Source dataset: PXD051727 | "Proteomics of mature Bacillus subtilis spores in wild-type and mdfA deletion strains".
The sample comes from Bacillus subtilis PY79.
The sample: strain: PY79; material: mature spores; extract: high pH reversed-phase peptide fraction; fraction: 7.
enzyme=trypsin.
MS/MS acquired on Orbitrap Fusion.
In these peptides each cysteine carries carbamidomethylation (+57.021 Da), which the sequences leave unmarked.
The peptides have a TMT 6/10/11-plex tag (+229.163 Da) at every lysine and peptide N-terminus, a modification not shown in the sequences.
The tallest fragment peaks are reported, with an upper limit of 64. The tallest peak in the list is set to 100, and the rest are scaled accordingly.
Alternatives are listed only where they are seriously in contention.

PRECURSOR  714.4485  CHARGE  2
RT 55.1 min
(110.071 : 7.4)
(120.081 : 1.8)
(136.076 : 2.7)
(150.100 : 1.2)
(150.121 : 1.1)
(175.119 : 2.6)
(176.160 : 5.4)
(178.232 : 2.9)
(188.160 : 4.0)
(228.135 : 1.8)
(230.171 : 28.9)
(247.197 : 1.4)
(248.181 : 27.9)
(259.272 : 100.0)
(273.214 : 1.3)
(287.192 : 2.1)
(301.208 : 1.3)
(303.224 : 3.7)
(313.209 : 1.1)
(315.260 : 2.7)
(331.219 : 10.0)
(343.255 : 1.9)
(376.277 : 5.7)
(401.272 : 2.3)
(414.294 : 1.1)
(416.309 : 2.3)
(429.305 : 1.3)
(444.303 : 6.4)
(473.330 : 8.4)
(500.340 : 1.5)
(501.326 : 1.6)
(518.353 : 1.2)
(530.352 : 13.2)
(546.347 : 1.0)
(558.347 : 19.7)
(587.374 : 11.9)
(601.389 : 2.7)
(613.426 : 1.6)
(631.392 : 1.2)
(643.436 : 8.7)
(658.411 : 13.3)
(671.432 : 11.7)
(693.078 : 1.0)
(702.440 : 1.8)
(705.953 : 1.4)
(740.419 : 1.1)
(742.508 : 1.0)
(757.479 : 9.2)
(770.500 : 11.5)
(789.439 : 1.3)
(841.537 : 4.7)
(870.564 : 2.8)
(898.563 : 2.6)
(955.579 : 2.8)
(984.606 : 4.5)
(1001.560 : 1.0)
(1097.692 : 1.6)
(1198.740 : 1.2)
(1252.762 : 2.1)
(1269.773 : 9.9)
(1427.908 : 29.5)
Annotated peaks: y1 = 376.277, y2 = 473.330, y3 = 530.352, y4 = 587.374, y5 = 658.411, y6 = 757.479, y7 = 870.564, y8 = 984.606, y9 = 1097.692, b1 = 331.219, b2 = 444.303, b3 = 558.347, b4 = 671.432, b5 = 770.500, b6 = 841.537, b7 = 898.563, b8 = 955.579, a1 = 303.224, a2 = 416.309, a4 = 643.436, a5 = 742.508, p = 1427.908, VAG internal = 228.135, intact tag = 230.171
Sequence: TINIVAGGPK [90%]
Mods: only the fixed ones; Theoretical neutral mass: 1426.8913 Da; Precursor error: -6.2 ppm; Share of listed intensity explained: 51%; Backbone bonds with an ion: 9 of 9; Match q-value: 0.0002; Protein match: Thiamine pyrophosphokinase (thiN, O34664); Protein positions: 3-12; Taxon: Bacillus subtilis; Measured neutral mass: 1426.882 Da; Order not shown by the fragments: none